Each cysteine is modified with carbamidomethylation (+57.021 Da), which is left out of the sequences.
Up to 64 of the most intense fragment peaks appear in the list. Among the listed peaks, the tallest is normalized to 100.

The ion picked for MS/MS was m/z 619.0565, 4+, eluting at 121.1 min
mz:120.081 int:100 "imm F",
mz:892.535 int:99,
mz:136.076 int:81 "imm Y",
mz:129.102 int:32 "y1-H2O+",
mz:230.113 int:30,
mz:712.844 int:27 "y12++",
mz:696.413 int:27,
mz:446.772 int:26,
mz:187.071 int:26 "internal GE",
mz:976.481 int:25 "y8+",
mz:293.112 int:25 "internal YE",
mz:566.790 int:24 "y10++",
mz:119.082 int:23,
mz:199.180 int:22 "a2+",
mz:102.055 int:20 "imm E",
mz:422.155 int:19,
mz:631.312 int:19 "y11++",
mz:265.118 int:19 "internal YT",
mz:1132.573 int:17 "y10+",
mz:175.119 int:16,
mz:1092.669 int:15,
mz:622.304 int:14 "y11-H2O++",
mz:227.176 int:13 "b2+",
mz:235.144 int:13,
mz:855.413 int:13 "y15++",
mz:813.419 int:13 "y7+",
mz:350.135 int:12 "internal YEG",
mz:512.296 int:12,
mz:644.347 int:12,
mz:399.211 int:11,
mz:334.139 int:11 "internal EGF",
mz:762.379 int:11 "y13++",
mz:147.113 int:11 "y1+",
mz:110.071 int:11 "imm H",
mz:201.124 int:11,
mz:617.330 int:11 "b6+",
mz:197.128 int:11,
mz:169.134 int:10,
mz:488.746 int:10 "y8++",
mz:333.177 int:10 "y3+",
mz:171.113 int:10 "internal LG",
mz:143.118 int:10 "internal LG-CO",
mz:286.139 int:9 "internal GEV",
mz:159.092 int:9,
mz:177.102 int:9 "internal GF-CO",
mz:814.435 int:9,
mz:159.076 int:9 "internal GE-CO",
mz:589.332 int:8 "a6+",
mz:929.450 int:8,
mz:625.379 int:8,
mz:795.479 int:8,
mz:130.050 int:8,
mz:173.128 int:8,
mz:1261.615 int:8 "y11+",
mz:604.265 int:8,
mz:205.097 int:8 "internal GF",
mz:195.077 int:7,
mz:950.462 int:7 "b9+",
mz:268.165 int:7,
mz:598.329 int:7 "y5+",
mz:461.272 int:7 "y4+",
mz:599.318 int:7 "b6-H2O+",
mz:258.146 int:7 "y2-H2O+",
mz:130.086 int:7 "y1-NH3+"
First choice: ILGEGFFGEVYEGVYTNHKGEK 99%
Modifications: none
Chemical formula: C114H165N27O35
Monoisotopic mass: 2472.1961 Da
Mass error: +0.3 ppm
Bonds covered: 13 of 21
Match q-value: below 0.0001
Source protein: Protein-tyrosine kinase 2-beta (Ptk2b, Q9QVP9)
Protein positions: 430-451
Protein's organism: Mus musculus
Residues whose order the peaks leave open: G3-F6, G8-E9, G13-V14, T16-N17, G20-E21

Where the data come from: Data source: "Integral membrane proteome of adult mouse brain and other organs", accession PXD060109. The origin of the sample is Mus musculus. Conditions of this sample: genotype: wild type; material: spleen; extract: integral membrane fraction (carbonate-extracted); time: adult. Proteins were subjected to digestion with trypsin.